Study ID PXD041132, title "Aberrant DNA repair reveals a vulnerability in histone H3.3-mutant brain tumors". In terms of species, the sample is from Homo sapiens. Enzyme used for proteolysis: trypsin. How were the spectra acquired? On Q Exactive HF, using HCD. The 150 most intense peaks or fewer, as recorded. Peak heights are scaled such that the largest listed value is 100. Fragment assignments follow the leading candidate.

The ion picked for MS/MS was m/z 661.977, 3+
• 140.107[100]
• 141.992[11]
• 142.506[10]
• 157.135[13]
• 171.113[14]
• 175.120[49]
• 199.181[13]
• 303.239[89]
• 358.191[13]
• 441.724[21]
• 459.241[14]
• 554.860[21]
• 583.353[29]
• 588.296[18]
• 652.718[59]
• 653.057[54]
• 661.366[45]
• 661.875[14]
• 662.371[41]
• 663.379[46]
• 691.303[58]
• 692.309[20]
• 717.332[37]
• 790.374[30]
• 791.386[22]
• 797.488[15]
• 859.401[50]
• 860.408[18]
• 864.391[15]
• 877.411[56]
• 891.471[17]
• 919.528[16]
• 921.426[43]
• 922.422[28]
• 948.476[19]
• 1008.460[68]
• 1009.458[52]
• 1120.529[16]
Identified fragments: 175.120 y1; 459.241 y3; 588.296 y4; 691.303 b5; 692.309 b5 isotope; 717.332 y5; 790.374 b6; 859.401 b7-H2O; 860.408 b7-H2O isotope; 864.391 y6; 877.411 b7; 921.426 y7; 922.422 y7 isotope; 1008.460 y8; 1009.458 y8 isotope; 1120.529 b10
Candidate: (ac)-ARYEEVSVSGFEEFHR
Est. probability: 99%
Modified residues: acetylation on the N-terminus
Calculated monoisotopic mass: 1982.9123 Da
Intensity explained: 46%
Cleavages seen: 10 of 15
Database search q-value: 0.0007
Protein's organism: Homo sapiens
Precursor neutral mass: 1982.909 Da